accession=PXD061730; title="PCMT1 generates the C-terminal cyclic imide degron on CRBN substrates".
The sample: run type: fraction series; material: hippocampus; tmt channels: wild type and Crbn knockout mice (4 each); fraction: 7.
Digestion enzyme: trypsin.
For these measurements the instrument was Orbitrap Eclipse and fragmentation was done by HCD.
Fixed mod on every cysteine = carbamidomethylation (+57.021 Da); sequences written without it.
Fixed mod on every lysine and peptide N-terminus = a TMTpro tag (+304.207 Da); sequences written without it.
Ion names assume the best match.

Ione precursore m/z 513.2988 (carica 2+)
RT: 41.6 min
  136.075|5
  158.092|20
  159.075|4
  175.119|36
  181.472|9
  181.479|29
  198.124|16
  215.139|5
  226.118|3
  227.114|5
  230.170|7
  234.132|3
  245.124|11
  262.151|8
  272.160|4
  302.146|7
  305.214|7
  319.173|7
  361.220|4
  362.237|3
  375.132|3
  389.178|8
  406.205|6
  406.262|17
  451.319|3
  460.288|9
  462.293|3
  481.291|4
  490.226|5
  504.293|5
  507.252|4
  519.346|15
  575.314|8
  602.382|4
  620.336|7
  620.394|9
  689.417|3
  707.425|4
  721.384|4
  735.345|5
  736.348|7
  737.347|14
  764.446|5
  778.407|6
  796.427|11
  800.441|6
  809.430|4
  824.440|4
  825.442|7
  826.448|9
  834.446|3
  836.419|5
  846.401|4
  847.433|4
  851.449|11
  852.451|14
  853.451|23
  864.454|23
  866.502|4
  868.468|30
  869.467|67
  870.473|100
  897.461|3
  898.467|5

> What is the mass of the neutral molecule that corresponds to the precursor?
With 1.00728 as the proton mass, (m/z − 1.00728) × 2 = 1024.583 Da.

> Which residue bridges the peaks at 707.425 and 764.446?
The two peaks differ by 57.021; this matches glycine (G), residue mass 57.021.

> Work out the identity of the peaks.
175.119 y1, 262.151 y2, 319.173 y3, 406.205 y4, 507.252 y5, 620.336 y6, 406.262 b1, 519.346 b2, 620.394 b3, 707.425 b4, 764.446 b5, 158.092 y1-NH3, 245.124 y2-NH3, 302.146 y3-NH3, 389.178 y4-NH3, 490.226 y5-NH3, 602.382 b3-H2O, 689.417 b4-H2O, 504.293 precursor-H2O++, 305.214 intact tag

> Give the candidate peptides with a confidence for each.
TLTSGSR
Posterior probability: 85%
Alternative assignments: TITSGSR, probability 15%
Mass alone cannot separate the I and L versions.

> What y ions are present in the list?
y1, y2, y3, y4, y5 and y6.